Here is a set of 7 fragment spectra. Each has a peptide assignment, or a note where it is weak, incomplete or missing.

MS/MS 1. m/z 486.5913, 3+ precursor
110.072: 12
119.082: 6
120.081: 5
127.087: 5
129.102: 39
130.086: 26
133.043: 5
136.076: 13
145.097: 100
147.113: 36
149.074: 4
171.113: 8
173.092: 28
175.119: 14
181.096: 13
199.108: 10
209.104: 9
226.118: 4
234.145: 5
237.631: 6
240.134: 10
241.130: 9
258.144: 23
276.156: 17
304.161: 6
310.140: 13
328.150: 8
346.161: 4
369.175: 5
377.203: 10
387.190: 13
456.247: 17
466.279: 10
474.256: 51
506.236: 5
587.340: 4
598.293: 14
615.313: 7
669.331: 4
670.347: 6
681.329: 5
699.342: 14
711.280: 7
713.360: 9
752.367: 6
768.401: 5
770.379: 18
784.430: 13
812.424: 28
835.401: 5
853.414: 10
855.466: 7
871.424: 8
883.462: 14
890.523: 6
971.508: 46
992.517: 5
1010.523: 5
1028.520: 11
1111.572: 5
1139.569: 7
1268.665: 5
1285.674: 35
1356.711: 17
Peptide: TATRPQDTLPTEK
Match confidence: 75%
Lower-ranked matches: anything else, 25%
Peak labels:
129.102: y1-H2O
130.086: y1-NH3
145.097: a2
147.113: y1
171.113: PT-CO internal
173.092: b2
181.096: PT-H2O internal
199.108: PT internal
226.118: PQ internal
237.631: y4++
258.144: y2-H2O
276.156: y2
310.140: PTE-H2O internal
328.150: PTE internal
377.203: y3
456.247: y4-H2O
474.256: y4
587.340: y5
670.347: y12-NH3++
752.367: b7-H2O
770.379: b7
853.414: b8-H2O
871.424: b8
1010.523: y9-H2O
1028.520: y9
1285.674: y11
1356.711: y12

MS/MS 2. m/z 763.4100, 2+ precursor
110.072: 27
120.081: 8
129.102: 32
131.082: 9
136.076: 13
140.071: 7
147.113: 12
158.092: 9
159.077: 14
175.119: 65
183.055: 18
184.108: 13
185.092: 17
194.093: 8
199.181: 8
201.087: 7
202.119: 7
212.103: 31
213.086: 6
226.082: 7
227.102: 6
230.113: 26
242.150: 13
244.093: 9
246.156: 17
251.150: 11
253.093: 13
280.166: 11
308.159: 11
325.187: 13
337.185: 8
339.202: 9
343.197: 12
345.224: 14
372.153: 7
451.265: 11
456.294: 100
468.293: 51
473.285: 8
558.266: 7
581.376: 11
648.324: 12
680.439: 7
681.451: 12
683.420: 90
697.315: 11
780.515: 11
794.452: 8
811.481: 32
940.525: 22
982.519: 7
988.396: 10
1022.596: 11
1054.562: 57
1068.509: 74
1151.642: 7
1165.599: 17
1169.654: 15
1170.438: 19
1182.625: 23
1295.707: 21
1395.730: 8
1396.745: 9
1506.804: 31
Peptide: KDEENEVVLPPVR with an M+2 precursor
Match confidence: 99%
Lower-ranked matches: none in contention
Monoisotopic mass: 1522.7991 Da | Bond coverage: 6 of 12 | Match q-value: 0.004 | From protein: Ribosome biogenesis protein BRX1 homolog (LOC118281648, A0A9R0DKB6)
Peak labels:
158.092: y1-NH3
175.119: y1
227.102: b2-NH3
451.265: y4-NH3
468.293: y4
581.376: y5
680.439: y6
1022.596: y9
1151.642: y10
Probably co-isolated: QTLQNEQPLQVAR (2+, m/z 762.91): b2 230.113, y2 246.156, b3 343.197, y3 345.224, y4 473.285, y6 683.420, y7 811.481, y8 940.525, y9 1054.562, y10 1182.625, y11 1295.707

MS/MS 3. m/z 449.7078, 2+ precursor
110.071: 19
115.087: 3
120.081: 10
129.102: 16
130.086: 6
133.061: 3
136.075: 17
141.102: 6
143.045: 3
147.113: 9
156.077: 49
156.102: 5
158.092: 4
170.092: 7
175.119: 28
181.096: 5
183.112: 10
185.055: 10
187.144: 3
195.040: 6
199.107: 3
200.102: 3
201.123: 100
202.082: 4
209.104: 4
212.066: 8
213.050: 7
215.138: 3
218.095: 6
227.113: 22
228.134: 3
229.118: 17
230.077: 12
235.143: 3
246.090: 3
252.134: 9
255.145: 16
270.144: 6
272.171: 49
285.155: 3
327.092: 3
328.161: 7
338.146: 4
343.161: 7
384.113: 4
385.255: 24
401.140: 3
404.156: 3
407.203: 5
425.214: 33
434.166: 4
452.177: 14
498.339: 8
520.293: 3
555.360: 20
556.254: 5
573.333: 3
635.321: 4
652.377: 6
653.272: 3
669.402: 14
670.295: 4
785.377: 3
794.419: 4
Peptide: DLNMPTAH
Match confidence: 99%
Lower-ranked matches: none in contention
Monoisotopic mass: 897.4015 Da | Bond coverage: 6 of 7 | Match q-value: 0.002
Peak labels:
110.071: imm H
156.077: y1
201.123: a2
209.104: y2-H2O
227.113: y2
229.118: b2
252.134: PTA-H2O internal
270.144: PTA internal
328.161: y3
343.161: b3
407.203: y4-H2O
425.214: y4
556.254: y5
653.272: y6-NH3
670.295: y6

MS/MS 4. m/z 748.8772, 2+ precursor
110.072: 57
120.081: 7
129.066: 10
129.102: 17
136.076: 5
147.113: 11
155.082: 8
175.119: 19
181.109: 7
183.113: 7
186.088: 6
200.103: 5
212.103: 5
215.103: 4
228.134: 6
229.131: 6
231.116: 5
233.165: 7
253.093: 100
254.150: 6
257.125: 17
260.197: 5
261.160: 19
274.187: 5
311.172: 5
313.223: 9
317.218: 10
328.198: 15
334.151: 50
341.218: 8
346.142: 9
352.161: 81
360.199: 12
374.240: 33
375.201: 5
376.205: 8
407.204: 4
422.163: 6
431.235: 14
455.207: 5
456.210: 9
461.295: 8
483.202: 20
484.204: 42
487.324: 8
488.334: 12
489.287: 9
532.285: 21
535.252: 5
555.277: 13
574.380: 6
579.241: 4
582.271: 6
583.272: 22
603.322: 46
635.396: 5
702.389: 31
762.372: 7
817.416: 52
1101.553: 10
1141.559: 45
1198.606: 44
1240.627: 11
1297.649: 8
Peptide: AGAGVD[Dehydrated]NIDVATAGQR
Match confidence: 85%
Lower-ranked matches: anything else, 15%
Monoisotopic mass: 1495.7379 Da | Bond coverage: 11 of 15 | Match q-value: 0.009
Peak labels:
129.066: b2
175.119: y1
186.088: GAG internal
200.103: b3
228.134: AGV internal
229.131: a4
257.125: b4
360.199: y3
431.235: y4
532.285: y5
603.322: y6
702.389: y7
817.416: y8
1141.559: y11
1240.627: y12
1297.649: y13

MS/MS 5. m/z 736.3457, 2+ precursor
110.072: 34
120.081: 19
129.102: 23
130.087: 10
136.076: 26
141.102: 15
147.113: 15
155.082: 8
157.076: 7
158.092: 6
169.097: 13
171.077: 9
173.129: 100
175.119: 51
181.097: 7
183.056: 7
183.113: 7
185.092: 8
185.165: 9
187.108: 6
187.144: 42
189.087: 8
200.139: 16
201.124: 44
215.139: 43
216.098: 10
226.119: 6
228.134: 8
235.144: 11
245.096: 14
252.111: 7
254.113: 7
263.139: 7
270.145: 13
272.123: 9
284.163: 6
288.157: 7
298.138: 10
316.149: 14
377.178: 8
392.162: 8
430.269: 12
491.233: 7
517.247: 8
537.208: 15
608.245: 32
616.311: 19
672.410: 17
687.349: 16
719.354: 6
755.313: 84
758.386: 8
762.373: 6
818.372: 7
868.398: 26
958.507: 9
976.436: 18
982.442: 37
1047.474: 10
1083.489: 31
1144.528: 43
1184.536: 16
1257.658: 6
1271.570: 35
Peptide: SLSTTNIFAC[Carbamidomethyl]SDR
Match confidence: 99%
Lower-ranked matches: none in contention
Monoisotopic mass: 1470.6773 Da | Bond coverage: 10 of 12 | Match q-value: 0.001
Peak labels:
120.081: imm F
158.092: y1-NH3
171.077: ST-H2O internal
173.129: a2
175.119: y1
183.113: b2-H2O
189.087: ST internal
200.139: NI-CO internal
201.124: b2
216.098: TN internal
228.134: NI internal
270.145: b3-H2O
288.157: b3
377.178: y3
537.208: y4
608.245: y5
755.313: y6
868.398: y7
982.442: y8
1083.489: y9
1184.536: y10
1271.570: y11

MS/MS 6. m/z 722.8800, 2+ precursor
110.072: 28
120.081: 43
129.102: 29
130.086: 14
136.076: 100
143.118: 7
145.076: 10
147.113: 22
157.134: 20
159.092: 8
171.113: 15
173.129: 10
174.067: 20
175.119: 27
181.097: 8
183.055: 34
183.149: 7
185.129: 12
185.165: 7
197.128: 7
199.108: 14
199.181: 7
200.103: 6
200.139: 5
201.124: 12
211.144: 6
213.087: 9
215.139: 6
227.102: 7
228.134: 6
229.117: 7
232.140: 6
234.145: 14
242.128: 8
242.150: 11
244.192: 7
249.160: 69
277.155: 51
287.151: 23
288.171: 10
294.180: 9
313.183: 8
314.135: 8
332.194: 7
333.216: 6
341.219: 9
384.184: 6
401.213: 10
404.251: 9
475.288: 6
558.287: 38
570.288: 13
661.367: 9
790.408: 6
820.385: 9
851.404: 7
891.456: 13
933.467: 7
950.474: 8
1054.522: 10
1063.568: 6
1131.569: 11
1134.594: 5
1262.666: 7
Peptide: YLLYTEWAAVSK with an M+1 precursor
Match confidence: 99%
Lower-ranked matches: none in contention
Monoisotopic mass: 1442.7446 Da | Bond coverage: 10 of 11 | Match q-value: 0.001
Peak labels:
129.102: y1-H2O
130.086: y1-NH3
136.076: imm Y
147.113: y1
159.092: imm W
234.145: y2
242.150: AAV internal
249.160: a2
277.155: b2
333.216: y3
404.251: y4
475.288: y5
661.367: y6
790.408: y7
891.456: y8
1054.522: y9

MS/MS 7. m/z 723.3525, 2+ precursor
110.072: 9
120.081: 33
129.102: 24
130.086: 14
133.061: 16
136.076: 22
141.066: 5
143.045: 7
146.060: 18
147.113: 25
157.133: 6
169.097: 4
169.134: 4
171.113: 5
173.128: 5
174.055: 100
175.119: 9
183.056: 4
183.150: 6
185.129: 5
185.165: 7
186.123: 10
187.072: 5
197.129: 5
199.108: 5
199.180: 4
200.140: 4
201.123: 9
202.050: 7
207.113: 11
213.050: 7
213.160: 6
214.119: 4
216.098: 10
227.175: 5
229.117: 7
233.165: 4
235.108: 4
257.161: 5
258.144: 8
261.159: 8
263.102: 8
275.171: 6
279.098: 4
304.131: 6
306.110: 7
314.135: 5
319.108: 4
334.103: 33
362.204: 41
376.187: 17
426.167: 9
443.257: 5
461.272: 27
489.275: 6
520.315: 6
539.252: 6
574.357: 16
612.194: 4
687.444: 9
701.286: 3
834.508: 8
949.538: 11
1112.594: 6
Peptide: DW[Dioxidation]YDFLIVSQK
Match confidence: 90%
Lower-ranked matches: none in contention
Monoisotopic mass: 1444.6874 Da | Bond coverage: 9 of 10 | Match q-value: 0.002
Peak labels:
120.081: imm F
129.102: y1-H2O
130.086: y1-NH3
136.076: imm Y
147.113: y1
257.161: y2-H2O
258.144: y2-NH3
275.171: y2
306.110: a2
334.103: b2
362.204: y3
376.187: DFL internal
426.167: YDF internal
443.257: y4-H2O
461.272: y4
489.275: DFLI internal
539.252: YDFL internal
574.357: y5
612.194: b4
687.444: y6
834.508: y7
949.538: y8
1112.594: y9

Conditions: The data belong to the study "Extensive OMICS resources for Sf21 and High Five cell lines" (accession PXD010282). The study covers Spodoptera frugiperda and Trichoplusia ni. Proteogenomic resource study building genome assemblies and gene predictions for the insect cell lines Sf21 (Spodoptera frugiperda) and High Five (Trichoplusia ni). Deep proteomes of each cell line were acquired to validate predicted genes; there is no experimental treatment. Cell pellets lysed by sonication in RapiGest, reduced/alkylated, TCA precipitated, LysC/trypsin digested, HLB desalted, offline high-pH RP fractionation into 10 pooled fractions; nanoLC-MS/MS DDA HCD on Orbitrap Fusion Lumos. Protease: trypsin. Fragment peaks have been charge-reduced to 1+ wherever their charge could be determined.